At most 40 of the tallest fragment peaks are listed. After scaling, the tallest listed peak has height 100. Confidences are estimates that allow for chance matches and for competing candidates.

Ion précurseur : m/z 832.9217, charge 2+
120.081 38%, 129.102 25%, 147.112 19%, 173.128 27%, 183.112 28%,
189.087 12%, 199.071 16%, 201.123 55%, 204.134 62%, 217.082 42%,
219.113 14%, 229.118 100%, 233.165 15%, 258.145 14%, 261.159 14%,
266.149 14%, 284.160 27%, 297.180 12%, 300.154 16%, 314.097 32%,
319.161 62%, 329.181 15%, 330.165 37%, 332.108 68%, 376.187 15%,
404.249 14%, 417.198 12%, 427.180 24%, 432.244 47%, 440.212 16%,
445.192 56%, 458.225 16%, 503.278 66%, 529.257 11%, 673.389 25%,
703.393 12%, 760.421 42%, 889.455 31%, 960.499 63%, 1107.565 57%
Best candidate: IDTDLFAESGIALDGK (prob. 0.99)
PTMs: none | Error: -1.0 ppm | Protein match: 4Fe-4S ferredoxin-type domain-containing protein (HMPREF9195_02062, A0AA87TFS3) | Protein positions: 775-790
Assigned peaks: 120.081: imm F, 129.102: y1-H2O, 147.112: y1, 189.087: internal DT-CO, 199.071: internal DT-H2O, 201.123: a2, 204.134: y2, 217.082: internal DT, 219.113: internal FA, 229.118: b2, 233.165: internal LF-CO, 258.145: internal SGI, 261.159: internal LF, 300.154: internal ALD, 314.097: internal DTD-H2O, 319.161: y3, 329.181: internal SGIA, 330.165: b3, 332.108: internal DTD, 376.187: internal DLF, 417.198: a4, 427.180: b4-H2O, 432.244: y4, 445.192: b4, 503.278: y5, 673.389: y7, 760.421: y8, 889.455: y9, 960.499: y10, 1107.565: y11

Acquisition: Protein cleavage by trypsin. Tandem mass spectra were obtained on Q Exactive.